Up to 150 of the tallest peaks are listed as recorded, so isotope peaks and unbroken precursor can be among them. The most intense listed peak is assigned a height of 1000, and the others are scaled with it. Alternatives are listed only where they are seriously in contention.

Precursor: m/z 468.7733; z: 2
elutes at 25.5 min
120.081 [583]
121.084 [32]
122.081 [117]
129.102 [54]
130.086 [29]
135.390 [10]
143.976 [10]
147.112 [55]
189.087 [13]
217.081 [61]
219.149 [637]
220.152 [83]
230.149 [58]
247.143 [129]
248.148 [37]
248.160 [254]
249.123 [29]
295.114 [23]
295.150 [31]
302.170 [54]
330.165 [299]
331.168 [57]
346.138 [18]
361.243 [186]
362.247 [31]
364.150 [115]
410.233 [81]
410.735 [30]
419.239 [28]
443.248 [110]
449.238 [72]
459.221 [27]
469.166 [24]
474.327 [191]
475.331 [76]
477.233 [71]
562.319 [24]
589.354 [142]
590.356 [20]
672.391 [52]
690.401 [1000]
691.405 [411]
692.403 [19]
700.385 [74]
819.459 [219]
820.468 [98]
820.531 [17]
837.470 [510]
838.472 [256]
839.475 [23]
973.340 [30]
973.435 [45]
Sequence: VFTDIITK
Est. probability: 99%
Mods: none
Calculated monoisotopic mass: 935.5328 Da
Explained intensity: 92%
Cleavages seen: 7 of 7
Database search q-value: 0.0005
Taxon: Spironucleus salmonicida
Observed mass: 935.532 Da
Residues whose order the peaks leave open: none
Annotation: 147.112 -> y1 +K, 248.160 -> y2 +T, 361.243 -> y3 +I, 474.327 -> y4 +I, 589.354 -> y5 +D, 690.401 -> y6 +T, 837.470 -> y7 +F, 419.239 -> y7(2+), 247.143 -> b2 +VF, 129.102 -> y1-18, 130.086 -> y1-17, 230.149 -> y2-18, 672.391 -> y6-18, 819.459 -> y7-18, 410.233 -> y7-18(2+), 219.149 -> a2, 189.087 -> TD-28 internal, 217.081 -> TD internal, 249.123 -> FT internal, 330.165 -> TDI internal, 346.138 -> FTD-18 internal, 364.150 -> FTD internal, 443.248 -> TDII internal, 477.233 -> FTDI internal, 120.081 -> imm(F), 121.084 -> imm(F) 13C, 220.152 -> a2 13C, 248.148 -> b2 13C, 331.168 -> TDI internal 13C, 362.247 -> y3 13C, 410.735 -> y7-18(2+) 13C, 475.331 -> y4 13C, 590.356 -> y5 13C, 691.405 -> y6 13C, 692.403 -> y6 13C2, 820.468 -> y7-18 13C, 838.472 -> y7 13C, 839.475 -> y7 13C2

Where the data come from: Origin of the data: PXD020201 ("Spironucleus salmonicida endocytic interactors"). Organism(s): Spironucleus salmonicida. Recorded for this sample: extract: native anti-HA co-immunoprecipitation eluate. The protein sample was treated with trypsin for digestion. The data come from Orbitrap Fusion Lumos.